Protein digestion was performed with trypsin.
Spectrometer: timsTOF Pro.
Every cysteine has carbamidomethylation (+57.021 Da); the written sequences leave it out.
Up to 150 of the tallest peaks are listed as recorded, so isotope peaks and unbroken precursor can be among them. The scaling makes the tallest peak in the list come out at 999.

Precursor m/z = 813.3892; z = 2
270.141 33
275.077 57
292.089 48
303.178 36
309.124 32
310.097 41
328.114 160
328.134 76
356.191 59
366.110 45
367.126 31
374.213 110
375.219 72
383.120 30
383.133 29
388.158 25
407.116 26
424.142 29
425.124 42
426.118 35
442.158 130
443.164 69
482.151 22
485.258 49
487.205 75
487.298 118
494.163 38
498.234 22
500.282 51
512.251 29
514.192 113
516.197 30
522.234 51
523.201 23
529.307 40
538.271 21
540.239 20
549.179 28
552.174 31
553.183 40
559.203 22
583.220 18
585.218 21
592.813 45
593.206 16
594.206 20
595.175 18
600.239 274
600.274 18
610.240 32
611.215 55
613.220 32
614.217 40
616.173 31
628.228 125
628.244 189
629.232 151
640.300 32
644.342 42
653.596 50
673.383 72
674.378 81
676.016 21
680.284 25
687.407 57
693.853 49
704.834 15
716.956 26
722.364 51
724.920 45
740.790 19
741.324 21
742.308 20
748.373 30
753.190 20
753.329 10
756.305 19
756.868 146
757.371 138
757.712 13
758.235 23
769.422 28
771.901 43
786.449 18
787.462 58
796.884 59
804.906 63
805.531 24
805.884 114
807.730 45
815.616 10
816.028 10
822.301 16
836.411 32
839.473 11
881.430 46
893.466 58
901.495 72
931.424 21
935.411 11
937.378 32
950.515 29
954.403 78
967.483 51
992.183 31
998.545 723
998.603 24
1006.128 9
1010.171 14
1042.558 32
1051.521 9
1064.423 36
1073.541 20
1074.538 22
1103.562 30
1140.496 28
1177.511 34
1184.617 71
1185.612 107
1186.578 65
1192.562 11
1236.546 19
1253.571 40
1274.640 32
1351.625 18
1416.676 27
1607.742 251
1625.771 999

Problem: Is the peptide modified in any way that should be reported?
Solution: No, there is none to report.

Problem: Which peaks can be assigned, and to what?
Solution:
303.178  y3 +AGR
374.213  y4 +A
487.298  y5 +I
673.383  y6 +W
786.449  y7 +L
901.495  y8 +D
998.545  y9 +P
1184.617  y10 +W
592.813  y10^2
442.158  b4
628.244  b5 +W
769.422  y7-NH3
309.124  b3-H2O
424.142  b4-H2O
425.124  b4-NH3
611.215  b5-NH3
822.301  b7-H2O
600.239  a5
1625.771  parent
328.114  internal PDD
512.251  internal WPDL
514.192  internal PDDW
443.164  b4 13C

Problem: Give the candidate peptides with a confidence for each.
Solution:
1. NPDDWPDLWIAAGR (99%)

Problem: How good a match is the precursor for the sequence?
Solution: That is an error of +0.3 ppm, since the calculated m/z is 813.3890.

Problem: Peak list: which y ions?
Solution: y3, y4, y5, y6, y7, y8, y9 and y10.

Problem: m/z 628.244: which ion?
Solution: m/z 628.244 is assigned as b5, that is, the first 5 residues (NPDDW), charge 1+.

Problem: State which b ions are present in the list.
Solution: b4 and b5.